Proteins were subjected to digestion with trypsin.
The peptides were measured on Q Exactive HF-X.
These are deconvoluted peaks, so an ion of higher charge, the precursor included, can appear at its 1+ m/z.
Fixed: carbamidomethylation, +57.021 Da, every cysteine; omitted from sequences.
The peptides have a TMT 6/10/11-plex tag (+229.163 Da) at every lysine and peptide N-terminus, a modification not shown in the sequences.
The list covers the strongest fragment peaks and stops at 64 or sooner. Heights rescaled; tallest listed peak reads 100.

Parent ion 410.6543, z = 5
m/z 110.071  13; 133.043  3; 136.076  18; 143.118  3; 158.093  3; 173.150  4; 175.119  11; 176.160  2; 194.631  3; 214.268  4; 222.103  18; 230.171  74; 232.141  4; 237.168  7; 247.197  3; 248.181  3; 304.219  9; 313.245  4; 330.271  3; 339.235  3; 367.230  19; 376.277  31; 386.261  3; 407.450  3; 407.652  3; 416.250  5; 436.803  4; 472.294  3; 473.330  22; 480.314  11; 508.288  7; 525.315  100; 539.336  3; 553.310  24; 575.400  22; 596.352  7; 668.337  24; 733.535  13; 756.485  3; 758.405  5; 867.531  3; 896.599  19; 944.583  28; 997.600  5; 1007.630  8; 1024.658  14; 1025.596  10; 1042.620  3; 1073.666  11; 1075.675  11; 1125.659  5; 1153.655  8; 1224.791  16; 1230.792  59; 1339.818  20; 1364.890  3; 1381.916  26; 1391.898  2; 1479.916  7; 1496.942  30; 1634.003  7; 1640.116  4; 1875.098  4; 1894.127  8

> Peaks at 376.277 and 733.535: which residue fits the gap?
It works out to 357.258, which fits lysine (K) with a TMT 6/10/11-plex tag (residue mass 357.258).

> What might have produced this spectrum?
1) WHDKQYKK, probability 99%

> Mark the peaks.
525.32 is a(2), 230.17 is cleaved tag, 376.28 is y(1), 1496.94 is y(6), 1381.92 is y(5), 668.34 is b(3), 553.31 is b(2), 896.60 is y(3), 136.08 is immonium Y, 1024.66 is y(4), 110.07 is immonium H, 733.54 is y(2), 1025.60 is b(4), 1007.63 is y(4)-NH3, 1153.66 is b(5), 1634.00 is y(7), 1479.92 is y(6)-NH3, 1125.66 is a(5), 416.25 is b(1), 997.60 is a(4), 1364.89 is y(5)-NH3